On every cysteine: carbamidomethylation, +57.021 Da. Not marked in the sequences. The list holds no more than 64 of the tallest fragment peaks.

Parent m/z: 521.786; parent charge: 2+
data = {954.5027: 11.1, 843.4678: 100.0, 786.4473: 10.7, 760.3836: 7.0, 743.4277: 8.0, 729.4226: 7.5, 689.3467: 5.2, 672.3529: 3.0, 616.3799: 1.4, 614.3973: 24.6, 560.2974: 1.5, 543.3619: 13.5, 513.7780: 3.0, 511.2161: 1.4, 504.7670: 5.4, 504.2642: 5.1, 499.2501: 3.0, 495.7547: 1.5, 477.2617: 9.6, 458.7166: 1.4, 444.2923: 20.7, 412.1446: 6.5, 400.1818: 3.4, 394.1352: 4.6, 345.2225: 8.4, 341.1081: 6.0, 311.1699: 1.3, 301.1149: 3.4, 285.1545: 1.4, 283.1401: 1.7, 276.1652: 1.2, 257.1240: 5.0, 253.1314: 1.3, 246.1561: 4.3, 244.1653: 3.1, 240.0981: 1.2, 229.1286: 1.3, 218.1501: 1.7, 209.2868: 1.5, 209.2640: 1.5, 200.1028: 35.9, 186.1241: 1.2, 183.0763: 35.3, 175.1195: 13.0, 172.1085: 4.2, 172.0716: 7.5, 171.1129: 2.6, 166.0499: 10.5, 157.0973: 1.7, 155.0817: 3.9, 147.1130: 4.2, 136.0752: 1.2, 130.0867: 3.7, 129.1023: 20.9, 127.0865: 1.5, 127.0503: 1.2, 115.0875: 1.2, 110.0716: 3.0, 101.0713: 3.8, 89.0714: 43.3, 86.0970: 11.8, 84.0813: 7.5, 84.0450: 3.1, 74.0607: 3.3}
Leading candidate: AQGGDAVVVAR
Confidence: very strong, 99%
Runners-up: none close
Modifications: none
Monoisotopic mass: 1041.5567 Da
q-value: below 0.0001
Observed mass: 1041.557 Da
Residues whose order the peaks leave open: A1-Q2
Peak identities: 84.0450 immonium Q-NH3 | 101.0713 immonium Q | 171.1129 int AV | 172.1085 a2 | 175.1195 y1 | 183.0763 b2-NH3 | 200.1028 b2 | 229.1286 a3 | 240.0981 b3-NH3 | 246.1561 y2 | 257.1240 b3 | 301.1149 int GGDA | 345.2225 y3 | 412.1446 b5-NH3 | 444.2923 y4 | 477.2617 y10-H2O^2 | 543.3619 y5 | 614.3973 y6 | 729.4226 y7 | 786.4473 y8 | 843.4678 y9 | 954.5027 y10-NH3

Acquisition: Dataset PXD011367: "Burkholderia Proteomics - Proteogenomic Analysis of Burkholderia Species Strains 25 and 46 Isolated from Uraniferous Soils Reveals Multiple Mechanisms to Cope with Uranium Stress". The analysed material came from Burkholderia sp. H5.7(2011). Protease used: trypsin. The mass spectrometer used for acquisition was Q Exactive.